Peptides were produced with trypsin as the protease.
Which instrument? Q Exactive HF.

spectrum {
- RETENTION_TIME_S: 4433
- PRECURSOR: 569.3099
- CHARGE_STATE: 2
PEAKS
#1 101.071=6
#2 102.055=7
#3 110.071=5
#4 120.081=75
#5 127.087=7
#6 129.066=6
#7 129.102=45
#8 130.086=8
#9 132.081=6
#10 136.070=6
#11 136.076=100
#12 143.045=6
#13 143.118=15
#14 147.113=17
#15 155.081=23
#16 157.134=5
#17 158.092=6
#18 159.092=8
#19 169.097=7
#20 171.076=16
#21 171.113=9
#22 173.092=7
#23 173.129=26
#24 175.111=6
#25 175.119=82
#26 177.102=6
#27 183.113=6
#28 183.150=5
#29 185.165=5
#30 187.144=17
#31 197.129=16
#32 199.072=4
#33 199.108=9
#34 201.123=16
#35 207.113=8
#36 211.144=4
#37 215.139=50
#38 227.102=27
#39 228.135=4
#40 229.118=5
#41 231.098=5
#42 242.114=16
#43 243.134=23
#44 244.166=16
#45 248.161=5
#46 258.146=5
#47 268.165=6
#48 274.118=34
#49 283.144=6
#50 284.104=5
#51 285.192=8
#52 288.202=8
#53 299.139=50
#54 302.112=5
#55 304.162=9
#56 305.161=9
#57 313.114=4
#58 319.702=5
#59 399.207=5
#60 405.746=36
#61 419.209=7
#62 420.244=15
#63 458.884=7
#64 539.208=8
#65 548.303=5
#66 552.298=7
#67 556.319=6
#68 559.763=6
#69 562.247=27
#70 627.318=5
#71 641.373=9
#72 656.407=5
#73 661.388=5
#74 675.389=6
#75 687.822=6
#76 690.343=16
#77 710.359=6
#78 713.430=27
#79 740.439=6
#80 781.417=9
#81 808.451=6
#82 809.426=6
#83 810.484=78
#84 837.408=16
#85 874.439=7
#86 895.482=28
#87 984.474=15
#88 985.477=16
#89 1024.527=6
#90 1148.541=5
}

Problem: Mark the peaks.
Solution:
y1+ +K: 147.113
y2+ +T: 248.161
y4+ +TA: 420.244
y5+ +Q: 548.303
y6+ +L: 661.388
y7+ +F: 808.451
y8+ +S: 895.482
y9+ +E: 1024.527
b2+ +LE: 243.134
y1-H2O+: 129.102
y1-NH3+: 130.086
a2+: 215.139
imm(Q): 101.071
imm(E): 102.055
imm(F): 120.081

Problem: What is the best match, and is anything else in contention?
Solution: LESFLQTATK
ID confidence: very high

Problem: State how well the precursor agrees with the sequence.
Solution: By calculation the m/z is 569.3111, which means an error of -2.2 ppm.

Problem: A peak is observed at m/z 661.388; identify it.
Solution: The peak at m/z 661.388 comes from y6+, that is, the last 6 residues (LQTATK), charge 1+.